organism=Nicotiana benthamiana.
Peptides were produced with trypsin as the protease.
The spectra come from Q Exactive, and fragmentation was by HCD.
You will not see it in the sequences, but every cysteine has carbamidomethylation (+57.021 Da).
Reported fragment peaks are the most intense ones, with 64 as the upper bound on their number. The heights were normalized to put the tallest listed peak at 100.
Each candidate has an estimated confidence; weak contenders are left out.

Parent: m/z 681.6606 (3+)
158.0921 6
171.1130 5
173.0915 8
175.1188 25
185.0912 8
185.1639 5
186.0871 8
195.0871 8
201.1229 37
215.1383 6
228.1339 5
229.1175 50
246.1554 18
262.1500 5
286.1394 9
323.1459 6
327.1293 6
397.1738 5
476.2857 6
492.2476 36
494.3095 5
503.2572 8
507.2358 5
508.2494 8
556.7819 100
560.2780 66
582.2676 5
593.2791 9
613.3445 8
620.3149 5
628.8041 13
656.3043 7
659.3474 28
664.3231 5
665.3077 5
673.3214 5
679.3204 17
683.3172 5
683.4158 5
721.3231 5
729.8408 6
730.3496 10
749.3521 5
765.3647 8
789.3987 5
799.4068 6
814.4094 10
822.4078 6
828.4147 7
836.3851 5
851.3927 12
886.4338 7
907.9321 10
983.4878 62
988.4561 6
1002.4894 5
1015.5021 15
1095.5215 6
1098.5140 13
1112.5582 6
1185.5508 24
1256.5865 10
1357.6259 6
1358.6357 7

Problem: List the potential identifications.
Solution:
1) VELGDATTASDPSGEHTISR: 0.99

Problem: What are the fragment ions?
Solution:
* 175.12 = y1
* 262.15 = y2
* 476.29 = y4
* 613.34 = y5
* 799.41 = y7
* 886.43 = y8
* 983.49 = y9
* 492.25 = y9^2+
* 1098.51 = y10
* 1185.55 = y11
* 593.28 = y11^2+
* 1256.59 = y12
* 628.80 = y12^2+
* 1357.63 = y13
* 679.32 = y13^2+
* 729.84 = y14^2+
* 765.36 = y15^2+
* 851.39 = y17^2+
* 907.93 = y18^2+
* 229.12 = b2
* 158.09 = y1-NH3
* 721.32 = y14-NH3^2+
* 201.12 = a2
* 171.11 = int. LG
* 173.09 = int. AT
* 185.09 = int. PS
* 215.14 = int. TI
* 286.14 = int. LGD
* 1358.64 = y13 13C

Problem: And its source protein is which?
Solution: Pyrophosphate--fructose 6-phosphate 1-phosphotransferase subunit alpha (LOC104212151, A0A1U7V3W2, Nicotiana sylvestris), residues 36 to 55 (not unique: other genes encoding it, 1).